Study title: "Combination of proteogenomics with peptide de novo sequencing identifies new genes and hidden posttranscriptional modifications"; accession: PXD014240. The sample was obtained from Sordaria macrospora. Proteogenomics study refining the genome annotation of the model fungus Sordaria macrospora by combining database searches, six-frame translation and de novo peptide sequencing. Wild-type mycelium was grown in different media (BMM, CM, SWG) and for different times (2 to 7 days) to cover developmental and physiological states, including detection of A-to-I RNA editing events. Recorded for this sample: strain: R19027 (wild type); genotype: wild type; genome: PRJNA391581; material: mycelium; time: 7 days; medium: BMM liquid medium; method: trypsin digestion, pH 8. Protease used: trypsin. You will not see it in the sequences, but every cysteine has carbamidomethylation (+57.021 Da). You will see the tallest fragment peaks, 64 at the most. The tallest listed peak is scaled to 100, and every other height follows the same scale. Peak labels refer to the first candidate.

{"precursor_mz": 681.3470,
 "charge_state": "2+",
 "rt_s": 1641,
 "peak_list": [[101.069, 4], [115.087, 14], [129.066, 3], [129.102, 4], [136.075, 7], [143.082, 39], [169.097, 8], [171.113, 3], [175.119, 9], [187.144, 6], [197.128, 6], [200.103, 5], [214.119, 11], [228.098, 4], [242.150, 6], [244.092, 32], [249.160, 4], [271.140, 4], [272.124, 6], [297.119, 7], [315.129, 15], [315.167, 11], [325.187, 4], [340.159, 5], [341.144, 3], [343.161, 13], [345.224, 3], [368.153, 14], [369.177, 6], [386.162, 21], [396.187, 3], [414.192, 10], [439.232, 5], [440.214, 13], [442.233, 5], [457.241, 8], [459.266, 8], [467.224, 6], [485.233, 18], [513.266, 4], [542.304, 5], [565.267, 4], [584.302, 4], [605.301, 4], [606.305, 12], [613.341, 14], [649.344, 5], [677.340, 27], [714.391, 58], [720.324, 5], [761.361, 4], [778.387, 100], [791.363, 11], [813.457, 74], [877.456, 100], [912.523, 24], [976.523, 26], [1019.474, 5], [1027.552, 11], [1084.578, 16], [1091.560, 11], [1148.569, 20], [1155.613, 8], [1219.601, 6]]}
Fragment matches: y1 175.12, y3 345.22, y4 459.27, y5 606.31, y6 677.34, y7 778.39, y8 877.46, y8++ 439.23, y9 976.52, y10 1091.56, y11 1148.57, y12 1219.60, b2 143.08, b3 214.12, b4 271.14, b5 386.16, b6 485.23, b7 584.30, y5-CH4SO 542.30, y6-CH4SO 613.34, y7-CH4SO 714.39, y7-NH3 761.36, y8-CH4SO 813.46, y9-CH4SO 912.52, y10-CH4SO 1027.55, y11-CH4SO 1084.58, y12-CH4SO 1155.61, b5-H2O 368.15, b6-H2O 467.22, a2 115.09, a6 457.24, precursor-CH4SO++ 649.34, internal-AG-CO 101.07, internal-AG 129.07, internal-GI 171.11, internal-AAG 200.10, internal-AGD 244.09, internal-GDV 272.12, internal-AAGD 315.13, internal-AGDV 343.16
Ranked matches:
#1 AAAGDVVTAM[Oxidation]NGIR (99%)
Modified residues: oxidation on M10
Elemental formula: C55H96N18O20S
Theoretical neutral mass: 1360.6769 Da
Backbone bonds with an ion: 11 of 13
Observed mass: 1360.679 Da